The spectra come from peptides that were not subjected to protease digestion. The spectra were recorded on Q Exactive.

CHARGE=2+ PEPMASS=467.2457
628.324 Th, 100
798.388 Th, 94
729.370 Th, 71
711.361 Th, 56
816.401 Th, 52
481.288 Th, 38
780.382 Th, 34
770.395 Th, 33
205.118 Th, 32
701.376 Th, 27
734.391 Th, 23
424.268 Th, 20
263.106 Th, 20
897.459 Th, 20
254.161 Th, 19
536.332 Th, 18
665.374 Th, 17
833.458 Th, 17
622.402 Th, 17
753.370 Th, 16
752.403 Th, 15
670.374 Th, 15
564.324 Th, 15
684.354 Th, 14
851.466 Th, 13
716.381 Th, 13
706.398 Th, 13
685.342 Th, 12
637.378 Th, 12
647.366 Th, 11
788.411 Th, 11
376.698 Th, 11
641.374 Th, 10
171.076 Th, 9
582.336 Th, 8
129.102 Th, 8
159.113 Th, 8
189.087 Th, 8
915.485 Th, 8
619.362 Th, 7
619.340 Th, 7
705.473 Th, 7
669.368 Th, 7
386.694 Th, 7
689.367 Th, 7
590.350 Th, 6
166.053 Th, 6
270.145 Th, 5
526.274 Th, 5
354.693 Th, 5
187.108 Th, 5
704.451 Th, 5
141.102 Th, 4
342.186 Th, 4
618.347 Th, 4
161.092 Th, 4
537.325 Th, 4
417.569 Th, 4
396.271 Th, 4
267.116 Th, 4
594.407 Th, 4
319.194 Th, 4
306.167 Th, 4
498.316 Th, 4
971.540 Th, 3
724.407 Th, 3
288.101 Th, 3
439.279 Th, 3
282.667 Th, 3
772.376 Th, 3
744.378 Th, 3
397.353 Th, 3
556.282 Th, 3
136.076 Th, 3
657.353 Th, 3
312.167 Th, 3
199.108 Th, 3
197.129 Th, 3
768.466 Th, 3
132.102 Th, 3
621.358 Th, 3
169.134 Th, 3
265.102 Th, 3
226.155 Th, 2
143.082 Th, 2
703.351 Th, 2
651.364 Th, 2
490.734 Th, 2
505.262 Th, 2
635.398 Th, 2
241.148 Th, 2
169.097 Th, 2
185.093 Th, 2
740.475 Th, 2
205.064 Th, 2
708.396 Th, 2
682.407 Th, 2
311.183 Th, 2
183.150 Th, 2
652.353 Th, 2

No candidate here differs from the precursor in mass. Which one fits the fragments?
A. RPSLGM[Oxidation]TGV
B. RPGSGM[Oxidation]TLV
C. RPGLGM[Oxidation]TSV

C, RPGLGM[Oxidation]TSV. Count the b and y ions that match: 2 for A, 3 for B and 10 for C.

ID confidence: secure
Marked peaks: 161.092 [int(TS-CO)] | 171.076 [int(TS-H2O)] | 187.108 [y2-H2O] | 189.087 [int(TS)] | 205.064 [int(GM[Oxidation])] | 205.118 [y2] | 241.148 [b5 2+] | 254.161 [b2] | 306.167 [y3] | 311.183 [b3] | 396.271 [a4] | 424.268 [b4] | 481.288 [b5] | 564.324 [b6-CH4SO] | 628.324 [b6] | 665.374 [b7-CH4SO] | 701.376 [a7] | 711.361 [b7-H2O] | 729.370 [b7] | 752.403 [b8-CH4SO] | 788.411 [a8] | 798.388 [b8-H2O] | 816.401 [b8]